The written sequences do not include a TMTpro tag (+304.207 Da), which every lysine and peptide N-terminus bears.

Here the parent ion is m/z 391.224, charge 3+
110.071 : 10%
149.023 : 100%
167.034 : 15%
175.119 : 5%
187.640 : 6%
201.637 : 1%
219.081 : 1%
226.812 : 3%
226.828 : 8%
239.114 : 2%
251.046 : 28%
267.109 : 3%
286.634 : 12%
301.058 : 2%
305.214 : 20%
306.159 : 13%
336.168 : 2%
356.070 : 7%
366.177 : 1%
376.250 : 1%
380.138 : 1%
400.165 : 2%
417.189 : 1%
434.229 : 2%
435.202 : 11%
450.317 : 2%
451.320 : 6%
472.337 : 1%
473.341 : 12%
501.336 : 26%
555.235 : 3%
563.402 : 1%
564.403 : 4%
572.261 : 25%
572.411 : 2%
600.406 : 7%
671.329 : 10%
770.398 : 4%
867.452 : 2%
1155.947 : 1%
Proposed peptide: PVVHEMR
Match confidence: 99%
Close rivals: none
Modified residues: only the fixed ones; Bond coverage: 6 of 6; Neutral mass: 1170.650 Da
Fragment matches:
501.336 → b2
572.261 → y4
305.214 → tag ion
306.159 → y2
473.341 → a2
286.634 → y4++
435.202 → y3
671.329 → y5
110.071 → imm H
600.406 → b3
175.119 → y1
770.398 → y6
555.235 → y4-NH3
572.411 → a3
336.168 → y5++
417.189 → y3-H2O
366.177 → internal VHE

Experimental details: Enzyme used for proteolysis: trypsin. The peptides were measured on Orbitrap Fusion Lumos.